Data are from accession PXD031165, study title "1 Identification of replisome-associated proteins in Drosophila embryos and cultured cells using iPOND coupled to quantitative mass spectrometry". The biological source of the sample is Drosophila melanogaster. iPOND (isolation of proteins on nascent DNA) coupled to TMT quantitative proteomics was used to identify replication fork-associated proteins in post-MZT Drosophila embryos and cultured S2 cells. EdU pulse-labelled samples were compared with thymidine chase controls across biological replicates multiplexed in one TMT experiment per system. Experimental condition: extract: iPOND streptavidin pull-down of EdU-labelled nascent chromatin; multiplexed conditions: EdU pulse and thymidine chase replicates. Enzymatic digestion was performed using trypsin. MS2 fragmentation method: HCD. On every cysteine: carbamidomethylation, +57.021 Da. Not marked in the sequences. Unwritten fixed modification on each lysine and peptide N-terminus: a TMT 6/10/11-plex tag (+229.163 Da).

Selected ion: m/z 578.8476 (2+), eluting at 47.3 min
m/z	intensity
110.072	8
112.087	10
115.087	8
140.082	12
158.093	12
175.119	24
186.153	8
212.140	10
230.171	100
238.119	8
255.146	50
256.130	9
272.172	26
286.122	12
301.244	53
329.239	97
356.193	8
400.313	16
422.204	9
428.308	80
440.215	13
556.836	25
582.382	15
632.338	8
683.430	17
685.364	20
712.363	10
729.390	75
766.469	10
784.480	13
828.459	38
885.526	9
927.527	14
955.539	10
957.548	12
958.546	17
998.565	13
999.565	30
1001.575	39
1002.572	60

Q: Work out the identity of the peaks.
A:
112.09,immonium R-NH3
158.09,y1-NH3
175.12,y1
230.17,cleaved tag
238.12,int PGT-H2O
255.15,y2-NH3
256.13,int PGT
272.17,y2
301.24,a1
329.24,b1
356.19,y3-NH3
400.31,a2
428.31,b2
582.38,b4
632.34,y6
683.43,b5
712.36,y7-NH3
729.39,y7
766.47,b6-H2O
784.48,b6
828.46,y8
885.53,b7

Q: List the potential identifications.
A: VVPGTTTPR, secure